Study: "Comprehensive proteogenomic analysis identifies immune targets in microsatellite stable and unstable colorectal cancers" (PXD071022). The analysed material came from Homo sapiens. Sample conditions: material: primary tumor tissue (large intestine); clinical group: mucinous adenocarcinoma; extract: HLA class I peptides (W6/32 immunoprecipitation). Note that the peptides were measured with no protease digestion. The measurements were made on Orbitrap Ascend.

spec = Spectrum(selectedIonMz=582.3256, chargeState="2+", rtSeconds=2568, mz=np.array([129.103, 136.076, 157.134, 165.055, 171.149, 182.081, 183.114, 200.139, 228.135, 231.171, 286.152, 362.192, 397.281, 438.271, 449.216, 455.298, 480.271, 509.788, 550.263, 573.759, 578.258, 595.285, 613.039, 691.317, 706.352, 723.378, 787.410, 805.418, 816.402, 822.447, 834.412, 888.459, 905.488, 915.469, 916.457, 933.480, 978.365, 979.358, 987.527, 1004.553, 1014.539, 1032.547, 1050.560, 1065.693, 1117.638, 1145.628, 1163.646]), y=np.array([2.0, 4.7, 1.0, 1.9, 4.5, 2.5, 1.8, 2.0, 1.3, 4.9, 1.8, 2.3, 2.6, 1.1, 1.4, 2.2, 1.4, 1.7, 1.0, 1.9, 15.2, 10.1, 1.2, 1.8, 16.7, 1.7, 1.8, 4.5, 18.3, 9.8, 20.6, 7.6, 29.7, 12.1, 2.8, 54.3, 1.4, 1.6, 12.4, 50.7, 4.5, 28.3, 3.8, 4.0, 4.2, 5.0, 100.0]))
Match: REYEKQVVL (very high)
PTMs: none
Molecular formula: C52H86N14O16
Precursor error: +1.7 ppm
Explained intensity: 79%
Bond coverage: 7 of 8
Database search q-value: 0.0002
Source protein: Protein FAM91A1 (FAM91A1, Q658Y4)
Location: 31-39
Precursor neutral mass: 1162.637 Da
Identified fragments:
imm. Y	136.076
y2	231.171
b2	286.152
b3	449.216
internal KQVV	455.298
a4	550.263
b4	578.258
b5	706.352
b6-H2O	816.402
b6	834.412
a7	905.488
b7-H2O	915.469
b7-NH3	916.457
b7	933.480
a8	1004.553
b8-H2O	1014.539
b8	1032.547
prec	1163.646